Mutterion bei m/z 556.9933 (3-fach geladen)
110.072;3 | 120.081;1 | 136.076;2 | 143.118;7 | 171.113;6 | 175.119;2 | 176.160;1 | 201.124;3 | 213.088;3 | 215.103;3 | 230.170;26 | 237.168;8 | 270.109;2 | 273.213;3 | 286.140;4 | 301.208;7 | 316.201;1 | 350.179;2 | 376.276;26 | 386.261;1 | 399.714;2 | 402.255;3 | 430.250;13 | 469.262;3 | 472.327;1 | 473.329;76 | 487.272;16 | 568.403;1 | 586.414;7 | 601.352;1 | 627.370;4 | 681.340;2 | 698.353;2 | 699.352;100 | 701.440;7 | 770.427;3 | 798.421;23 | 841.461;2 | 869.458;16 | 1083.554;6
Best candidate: (+229.16)-AEGPDVAVDLPK(+229.16), confident
Elemental formula: C69[13C]8H127N15[15N]2O23
Error: +4.8 ppm
Intensity explained: 93%
Backbone bonds with an ion: 10 of 11
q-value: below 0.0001
From protein: AHNAK nucleoprotein (Ahnak, E9Q616)
Measured neutral mass: 1667.958 Da
Order not fixed by the main ion series: P4-D5
Peak identities: 143.118: int(VA-CO), 171.113: int(VA), 213.088: int(PD), 215.103: int(DV), 230.170: cleaved tag, 237.168: y(2)^2+, 270.109: int(GPD), 273.213: a(1), 286.140: int(DVA), 301.208: b(1), 376.276: y(1), 402.255: a(2), 430.250: b(2), 469.262: b(3)-H2O, 473.329: y(2), 487.272: b(3), 568.403: y(3)-H2O, 586.414: y(3), 681.340: b(5)-H2O, 699.352: b(5), 701.440: y(4), 770.427: a(6), 798.421: b(6), 841.461: a(7), 869.458: b(7), 1083.554: b(9)

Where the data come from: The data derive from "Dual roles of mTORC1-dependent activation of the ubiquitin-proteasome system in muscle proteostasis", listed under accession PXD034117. Source species: Mus musculus. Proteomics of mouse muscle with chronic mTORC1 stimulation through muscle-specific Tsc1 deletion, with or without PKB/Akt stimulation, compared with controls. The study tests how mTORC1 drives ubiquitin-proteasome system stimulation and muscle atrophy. Sample conditions: material: skeletal muscle. enzyme=trypsin. The peptides were measured on Q Exactive HF.